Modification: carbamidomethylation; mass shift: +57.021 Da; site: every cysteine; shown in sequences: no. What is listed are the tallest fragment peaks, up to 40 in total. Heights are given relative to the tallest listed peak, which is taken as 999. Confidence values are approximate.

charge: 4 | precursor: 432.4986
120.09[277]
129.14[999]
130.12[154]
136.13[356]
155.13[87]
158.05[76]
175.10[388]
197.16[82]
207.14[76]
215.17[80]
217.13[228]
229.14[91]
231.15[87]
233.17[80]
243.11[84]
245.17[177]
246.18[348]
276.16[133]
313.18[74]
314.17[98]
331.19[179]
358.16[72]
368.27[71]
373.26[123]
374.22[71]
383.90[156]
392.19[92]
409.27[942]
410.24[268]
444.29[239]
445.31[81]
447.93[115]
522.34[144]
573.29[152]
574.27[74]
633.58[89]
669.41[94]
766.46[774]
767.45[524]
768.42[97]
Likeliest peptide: KMALELFKPFIYAR - secure
Calculated monoisotopic mass: 1725.9640 Da; Cleavages seen: 10 of 13; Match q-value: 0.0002; Neutral mass: 1725.965 Da; Order not fixed by the main ion series: K1-A3, L6-F7
Interpreted peaks: 175.10 = y1; 246.18 = y2; 409.27 = y3; 522.34 = y4; 669.41 = y5; 766.46 = y6; 383.90 = y6(2+); 447.93 = y7(2+); 331.19 = b3; 444.29 = b4; 573.29 = b5; 158.05 = y1-17; 229.14 = y2-17; 392.19 = y3-17; 633.58 = y10-18(2+); 243.11 = b2-17; 313.18 = b3-18; 314.17 = b3-17; 120.09 = immonium F; 136.13 = immonium Y; 410.24 = y3 M+1; 445.31 = b4 M+1; 574.27 = b5 M+1

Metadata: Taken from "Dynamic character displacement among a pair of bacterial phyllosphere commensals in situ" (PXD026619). Species in the dataset: Rhizobium sp. Leaf68 and Sphingomonas sp. Leaf257. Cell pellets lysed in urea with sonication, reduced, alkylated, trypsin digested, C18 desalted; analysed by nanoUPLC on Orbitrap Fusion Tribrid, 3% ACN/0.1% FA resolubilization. The peptides result from digestion with trypsin. The peptide ions were fragmented by HCD; the mass spectrometer was Orbitrap Fusion. The fragment scans are low resolution (about ±0.5 m/z).